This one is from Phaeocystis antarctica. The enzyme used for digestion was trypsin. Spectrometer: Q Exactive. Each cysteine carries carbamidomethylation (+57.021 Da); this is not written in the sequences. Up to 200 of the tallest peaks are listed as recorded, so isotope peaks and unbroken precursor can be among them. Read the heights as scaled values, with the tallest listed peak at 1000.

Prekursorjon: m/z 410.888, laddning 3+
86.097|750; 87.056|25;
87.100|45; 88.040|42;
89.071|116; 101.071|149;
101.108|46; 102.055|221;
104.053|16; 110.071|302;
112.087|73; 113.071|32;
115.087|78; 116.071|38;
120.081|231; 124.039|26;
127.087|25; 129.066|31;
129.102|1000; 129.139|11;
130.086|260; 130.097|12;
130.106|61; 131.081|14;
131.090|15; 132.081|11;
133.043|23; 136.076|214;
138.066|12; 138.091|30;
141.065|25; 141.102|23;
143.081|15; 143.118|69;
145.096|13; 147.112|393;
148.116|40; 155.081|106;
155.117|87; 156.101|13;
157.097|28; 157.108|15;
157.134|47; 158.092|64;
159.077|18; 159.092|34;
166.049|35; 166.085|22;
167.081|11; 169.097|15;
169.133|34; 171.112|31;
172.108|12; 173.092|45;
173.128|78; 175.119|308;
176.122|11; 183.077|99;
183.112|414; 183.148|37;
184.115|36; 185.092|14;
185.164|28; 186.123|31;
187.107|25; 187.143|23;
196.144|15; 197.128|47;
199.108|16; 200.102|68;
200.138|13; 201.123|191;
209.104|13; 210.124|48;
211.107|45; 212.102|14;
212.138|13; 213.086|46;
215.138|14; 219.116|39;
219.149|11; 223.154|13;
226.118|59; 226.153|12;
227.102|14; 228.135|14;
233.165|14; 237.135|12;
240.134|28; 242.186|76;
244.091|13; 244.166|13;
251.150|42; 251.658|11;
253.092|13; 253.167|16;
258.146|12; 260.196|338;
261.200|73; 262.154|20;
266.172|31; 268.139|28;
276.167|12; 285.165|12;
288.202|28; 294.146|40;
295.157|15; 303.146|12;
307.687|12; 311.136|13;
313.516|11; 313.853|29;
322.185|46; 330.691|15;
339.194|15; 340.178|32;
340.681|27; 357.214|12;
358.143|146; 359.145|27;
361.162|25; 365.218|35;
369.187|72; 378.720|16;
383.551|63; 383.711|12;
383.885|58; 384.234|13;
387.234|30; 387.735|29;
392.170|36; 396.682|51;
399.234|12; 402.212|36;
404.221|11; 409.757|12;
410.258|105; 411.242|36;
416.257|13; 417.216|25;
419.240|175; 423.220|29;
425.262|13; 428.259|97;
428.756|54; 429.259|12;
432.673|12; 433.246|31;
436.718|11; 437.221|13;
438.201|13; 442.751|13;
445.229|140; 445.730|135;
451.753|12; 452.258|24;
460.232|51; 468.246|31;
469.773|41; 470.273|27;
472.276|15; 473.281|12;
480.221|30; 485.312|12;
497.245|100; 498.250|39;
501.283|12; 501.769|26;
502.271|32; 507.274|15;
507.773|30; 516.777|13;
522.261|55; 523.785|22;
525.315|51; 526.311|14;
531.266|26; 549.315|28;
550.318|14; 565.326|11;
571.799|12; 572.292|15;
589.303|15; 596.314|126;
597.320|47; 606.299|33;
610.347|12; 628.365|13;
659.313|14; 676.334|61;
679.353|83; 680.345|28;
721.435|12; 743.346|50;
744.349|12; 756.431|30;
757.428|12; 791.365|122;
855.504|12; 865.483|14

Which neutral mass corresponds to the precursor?
A neutral mass of 1229.642 Da follows from (m/z − 1.00728) × 3.

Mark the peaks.
147.112,y1
260.196,y2
472.276,y4
628.365,y5
756.431,y6
378.720,y6(2+)
855.504,y7
428.259,y7(2+)
501.769,y8(2+)
129.102,y1-H2O
130.086,y1-NH3
242.186,y2-H2O
357.214,y3-H2O
469.773,y8-CH4SO(2+)
211.107,b2-H2O
358.143,b3-H2O
102.055,a1
201.123,a2
369.187,internal-RPD
384.234,internal-VQR
497.245,internal-QRPD
531.266,internal-M[+15.9949]VQR
86.097,imm(L/I)
88.040,imm(D)
101.071,imm(Q)
101.108,imm(K)
104.053,imm(M)
112.087,imm(R-NH3)
87.100,imm(L/I) 13C
148.116,y1 13C
261.200,y2 13C
359.145,b3-H2O 13C
428.756,y7(2+) 13C
429.259,y7(2+) 13C2
470.273,y8-CH4SO(2+) 13C
498.250,internal-QRPD 13C
502.271,y8(2+) 13C
757.428,y6 13C

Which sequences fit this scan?
EVM[+15.9949]VQRPDLK
How sure: 0.99

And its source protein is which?
RNA helicase (PANT1444_LOCUS8808, A0A7S0EJ64), residues 43 to 52.

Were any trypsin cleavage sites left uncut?
There are none.

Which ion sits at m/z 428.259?
The peak at m/z 428.259 is y7(2+): the last 7 residues (VQRPDLK), charge 2+.

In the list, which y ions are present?
y1, y2, y4, y5, y6, y7 and y8.